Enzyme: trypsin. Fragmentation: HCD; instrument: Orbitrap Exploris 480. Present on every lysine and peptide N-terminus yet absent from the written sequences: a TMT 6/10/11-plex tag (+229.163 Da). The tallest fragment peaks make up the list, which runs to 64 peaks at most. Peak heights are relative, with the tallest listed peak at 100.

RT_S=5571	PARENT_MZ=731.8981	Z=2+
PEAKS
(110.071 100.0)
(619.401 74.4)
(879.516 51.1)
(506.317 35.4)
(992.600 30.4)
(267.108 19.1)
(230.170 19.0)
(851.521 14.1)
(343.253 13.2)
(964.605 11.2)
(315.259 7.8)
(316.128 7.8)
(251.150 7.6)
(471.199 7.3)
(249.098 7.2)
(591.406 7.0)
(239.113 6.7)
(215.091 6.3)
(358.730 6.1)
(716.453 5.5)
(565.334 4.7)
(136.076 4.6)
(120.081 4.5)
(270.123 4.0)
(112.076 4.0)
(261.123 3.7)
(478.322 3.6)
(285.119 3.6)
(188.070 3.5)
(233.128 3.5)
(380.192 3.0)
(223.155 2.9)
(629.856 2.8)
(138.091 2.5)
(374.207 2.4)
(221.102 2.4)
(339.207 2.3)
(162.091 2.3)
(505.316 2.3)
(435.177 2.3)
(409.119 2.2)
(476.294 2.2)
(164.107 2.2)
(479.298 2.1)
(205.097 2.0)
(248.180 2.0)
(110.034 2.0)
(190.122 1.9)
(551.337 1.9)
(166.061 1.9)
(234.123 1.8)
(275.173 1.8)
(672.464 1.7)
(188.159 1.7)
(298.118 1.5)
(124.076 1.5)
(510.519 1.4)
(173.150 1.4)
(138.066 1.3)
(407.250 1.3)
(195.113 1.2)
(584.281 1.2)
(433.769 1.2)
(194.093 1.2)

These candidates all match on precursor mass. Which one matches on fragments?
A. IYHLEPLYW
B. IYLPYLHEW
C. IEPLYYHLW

Select B (IYLPYLHEW). The matched b and y ions number 4 for A, 11 for B and 3 for C.

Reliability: 99%
Peak identities: 110.071 imm(H), 619.401 b3, 879.516 b5, 506.317 b2, 992.600 b6, 267.108 internal HE, 230.170 cleaved tag, 851.521 a5, 343.253 b1, 964.605 a6, 315.259 a1, 316.128 y2-H2O, 251.150 internal LH, 471.199 y3, 249.098 internal HE-H2O, 591.406 a3, 239.113 internal HE-CO, 716.453 b4, 565.334 b7²⁺, 136.076 imm(Y), 261.123 internal PY, 478.322 a2, 233.128 internal PY-CO, 380.192 internal LHE, 223.155 internal LH-CO, 629.856 b8²⁺, 374.207 internal YLP, 205.097 y1, 584.281 y4